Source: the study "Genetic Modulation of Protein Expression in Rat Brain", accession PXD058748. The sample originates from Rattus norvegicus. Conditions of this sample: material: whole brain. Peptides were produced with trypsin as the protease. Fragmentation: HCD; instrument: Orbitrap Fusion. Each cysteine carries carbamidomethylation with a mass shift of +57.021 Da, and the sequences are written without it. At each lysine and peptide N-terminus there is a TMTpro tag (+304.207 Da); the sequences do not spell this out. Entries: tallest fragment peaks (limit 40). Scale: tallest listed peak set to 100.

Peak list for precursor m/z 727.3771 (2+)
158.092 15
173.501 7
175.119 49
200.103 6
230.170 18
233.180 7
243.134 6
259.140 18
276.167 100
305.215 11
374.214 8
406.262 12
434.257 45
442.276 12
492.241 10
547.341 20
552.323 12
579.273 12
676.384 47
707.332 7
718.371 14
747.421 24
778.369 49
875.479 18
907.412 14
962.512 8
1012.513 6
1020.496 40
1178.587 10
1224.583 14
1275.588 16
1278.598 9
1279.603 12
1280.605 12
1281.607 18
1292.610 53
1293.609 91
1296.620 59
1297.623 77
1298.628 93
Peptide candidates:
#1 ELEAQSSETR (high, 99%)
Chemical formula: C53[13C]7H101N15[15N]2O24
Monoisotopic mass: 1452.7381 Da
Error: +1.1 ppm
Explained intensity: 51%
From protein: Myb-binding protein 1A (Mybbp1a, O35821)
Location: 580-589
Species: Rattus norvegicus
Precursor neutral mass: 1452.740 Da
Residues the ladder does not order: S7-E8
Ions assigned:
y1-NH3+ 158.092
y1+ 175.119
internal-AQ 200.103
internal-LE 243.134
y2-NH3+ 259.140
y2+ 276.167
whole tag 305.215
a1+ 406.262
b1+ 434.257
y4+ 492.241
b2+ 547.341
y5+ 579.273
b3+ 676.384
y6+ 707.332
precursor-H2O++ 718.371
b4+ 747.421
y7+ 778.369
b5+ 875.479
y8+ 907.412
b6+ 962.512
y9+ 1020.496
b8+ 1178.587